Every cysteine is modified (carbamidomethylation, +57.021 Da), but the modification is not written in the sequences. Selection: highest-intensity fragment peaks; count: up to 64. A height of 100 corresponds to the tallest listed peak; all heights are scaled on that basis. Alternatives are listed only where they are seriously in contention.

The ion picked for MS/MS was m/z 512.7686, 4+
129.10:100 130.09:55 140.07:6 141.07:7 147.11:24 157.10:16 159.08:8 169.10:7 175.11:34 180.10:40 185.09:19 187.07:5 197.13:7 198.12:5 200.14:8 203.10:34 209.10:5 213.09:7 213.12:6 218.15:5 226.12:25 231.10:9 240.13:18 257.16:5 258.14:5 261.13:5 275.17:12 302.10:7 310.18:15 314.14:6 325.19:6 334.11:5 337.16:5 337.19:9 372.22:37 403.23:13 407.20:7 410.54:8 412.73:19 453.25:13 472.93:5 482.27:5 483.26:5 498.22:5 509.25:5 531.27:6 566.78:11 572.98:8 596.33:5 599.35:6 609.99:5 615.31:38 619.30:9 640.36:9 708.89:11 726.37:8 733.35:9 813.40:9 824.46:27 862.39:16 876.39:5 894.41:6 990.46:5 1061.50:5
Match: TTETAQHAQGAKPQVQPQK (confident)
PTMs: none; Chemical formula: C86H142N28O30; Share of listed intensity explained: 54%; From protein: Ferrochelatase, mitochondrial (FECH, P22830)
What each peak is: 147.11 = y1; 275.17 = y2; 372.22 = y3; 599.35 = y5; 824.46 = y7; 412.73 = y7^2+; 640.36 = y12^2+; 708.89 = y13^2+; 472.93 = y13^3+; 572.98 = y16^3+; 203.10 = b2; 129.10 = y1-H2O; 130.09 = y1-NH3; 257.16 = y2-H2O; 258.14 = y2-NH3; 482.27 = y4-H2O; 483.26 = y4-NH3; 596.33 = y11-NH3^2+; 185.09 = b2-H2O; 314.14 = b3-H2O; 175.11 = a2; 325.19 = PQV internal; 337.16 = AQH internal; 453.25 = PQVQ internal
Likely co-fragmented peptide: LM[Oxidation]GEDEKPAAKENSEGAGAK/4 at m/z 512.75, with 218.15 = y2; 261.13 = b2; 403.23 = y5; 619.30 = y7; 733.35 = y8; 862.39 = y9

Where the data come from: Organism(s): Homo sapiens. Conditions of this sample: clinical group: histologically normal; time: fetal; material: liver; extract: basic reversed-phase peptide fractionation; method: basic reversed-phase fractionation, LTQ Orbitrap Elite; fraction: 05. The peptide ions were fragmented by HCD.